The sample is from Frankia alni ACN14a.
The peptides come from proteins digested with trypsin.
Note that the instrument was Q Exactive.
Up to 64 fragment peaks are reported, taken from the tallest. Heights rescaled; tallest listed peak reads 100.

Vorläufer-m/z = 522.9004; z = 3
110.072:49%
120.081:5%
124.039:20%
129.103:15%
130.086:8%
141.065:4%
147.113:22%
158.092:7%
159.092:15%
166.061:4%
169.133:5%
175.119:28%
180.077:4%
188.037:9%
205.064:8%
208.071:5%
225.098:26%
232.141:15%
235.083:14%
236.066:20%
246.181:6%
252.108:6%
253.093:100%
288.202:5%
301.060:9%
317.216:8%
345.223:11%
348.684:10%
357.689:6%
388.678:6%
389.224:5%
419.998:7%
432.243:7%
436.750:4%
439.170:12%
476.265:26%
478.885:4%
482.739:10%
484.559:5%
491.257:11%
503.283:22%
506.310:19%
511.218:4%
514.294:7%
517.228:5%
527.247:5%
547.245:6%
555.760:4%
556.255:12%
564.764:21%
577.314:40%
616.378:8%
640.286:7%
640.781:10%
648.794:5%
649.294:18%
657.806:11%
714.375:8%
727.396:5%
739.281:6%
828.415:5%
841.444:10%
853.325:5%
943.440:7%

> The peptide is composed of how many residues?
Residue count: 13.

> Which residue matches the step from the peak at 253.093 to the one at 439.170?
The interval measures 186.077 and matches tryptophan (W), residue mass 186.079.

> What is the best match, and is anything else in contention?
- DHWGQDNHTMIGR 99%

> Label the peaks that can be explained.
110.07,imm(H)
158.09,y1-NH3
159.09,imm(W)
175.12,y1
225.10,a2
232.14,y2
235.08,b2-H2O
252.11,internal NH
253.09,b2
345.22,y3
348.68,y6-H2O²⁺
357.69,y6²⁺
439.17,b3
476.27,y4
484.56,y12³⁺
517.23,precursor-NH3³⁺
527.25,y9-H2O²⁺
555.76,y10-H2O²⁺
556.26,y10-NH3²⁺
564.76,y10²⁺
577.31,y5
648.79,y11-H2O²⁺
649.29,y11-NH3²⁺
657.81,y11²⁺
714.38,y6
739.28,b6
828.42,y7
853.33,b7
943.44,y8